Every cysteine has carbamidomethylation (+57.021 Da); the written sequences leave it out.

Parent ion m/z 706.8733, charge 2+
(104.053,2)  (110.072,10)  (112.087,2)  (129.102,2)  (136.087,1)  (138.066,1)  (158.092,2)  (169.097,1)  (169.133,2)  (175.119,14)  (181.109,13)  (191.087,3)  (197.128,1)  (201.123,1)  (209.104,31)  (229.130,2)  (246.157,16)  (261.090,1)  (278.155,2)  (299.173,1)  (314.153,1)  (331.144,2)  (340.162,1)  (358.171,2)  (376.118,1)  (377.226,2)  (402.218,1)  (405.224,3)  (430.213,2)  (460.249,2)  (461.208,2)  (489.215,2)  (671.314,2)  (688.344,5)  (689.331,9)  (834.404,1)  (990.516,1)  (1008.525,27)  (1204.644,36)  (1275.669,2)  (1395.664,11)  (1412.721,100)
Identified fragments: 175.119 is y_1 +R | 1008.525 is y_10 | 1204.644 is y_12 +PV | 209.104 is b_2 +HA | 405.224 is b_4 +PV | 158.092 is y_1-NH3 | 990.516 is y_10-H2O | 181.109 is a_2 | 169.097 is internal-AP | 169.133 is internal-PV-CO | 197.128 is internal-PV | 110.072 is H immonium | 112.087 is R-NH3 immonium
Shortlist:
#1 HAPVPGTAVVHGDR (0.90)
Chemical formula: C61H97N21O18
Mass error: +0.0 ppm
Matched intensity: 44%
Source protein: NAD dependent epimerase/dehydratase family protein (SRIMR7_17035, A0ABY3Z1M9)
Taxon: Streptomyces rimosus
Measured neutral mass: 1411.732 Da
Order not shown by the fragments: H1-A2, P3-V4, P5-D13

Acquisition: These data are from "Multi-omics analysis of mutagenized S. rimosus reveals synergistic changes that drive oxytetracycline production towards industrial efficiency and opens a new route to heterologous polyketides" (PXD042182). Sample organism: Streptomyces rimosus subsp. rimosus. Sample details: material: cells. Digestion enzyme: trypsin. Instrument | Q Exactive HF. Note that fragments of known charge are reported as if singly charged.